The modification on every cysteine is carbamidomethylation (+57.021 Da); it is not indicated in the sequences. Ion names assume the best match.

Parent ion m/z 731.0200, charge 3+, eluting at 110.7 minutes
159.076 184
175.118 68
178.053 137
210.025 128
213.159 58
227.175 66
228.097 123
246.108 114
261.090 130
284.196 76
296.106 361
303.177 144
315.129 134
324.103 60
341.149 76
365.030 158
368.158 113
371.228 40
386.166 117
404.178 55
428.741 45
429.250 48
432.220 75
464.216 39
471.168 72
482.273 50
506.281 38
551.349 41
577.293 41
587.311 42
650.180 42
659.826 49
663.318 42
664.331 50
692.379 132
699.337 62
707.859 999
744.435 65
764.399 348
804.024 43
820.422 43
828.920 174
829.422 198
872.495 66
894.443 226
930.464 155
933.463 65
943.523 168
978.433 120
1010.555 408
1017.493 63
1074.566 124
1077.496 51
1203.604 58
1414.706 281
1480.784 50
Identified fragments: [(175.118, "y1"), (303.177, "y2"), (432.220, "y3"), (744.435, "y6"), (872.495, "y7"), (943.523, "y8"), (1074.566, "y9"), (1203.604, "y10"), (1414.706, "y12"), (707.859, "y12²⁺"), (764.399, "y13²⁺"), (828.920, "y14²⁺"), (894.443, "y15²⁺"), (159.076, "b2"), (246.108, "b3"), (404.178, "b5"), (699.337, "y12-NH3²⁺"), (228.097, "b3-H2O"), (315.129, "b4-H2O"), (386.166, "b5-H2O"), (261.090, "int ME"), (371.228, "int LKE"), (829.422, "y14²⁺+i")]
ID: SASSAMELPNEMAQALKEQR
Confidence: confident
Elemental formula: C89H151N27O33S2 | Explained intensity: 57% | Bonds covered: 14 of 19 | Organism: Caenorhabditis elegans

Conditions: Sample: Caenorhabditis elegans. Digestion of the proteins employed trypsin. Tandem mass spectra were obtained on Q Exactive.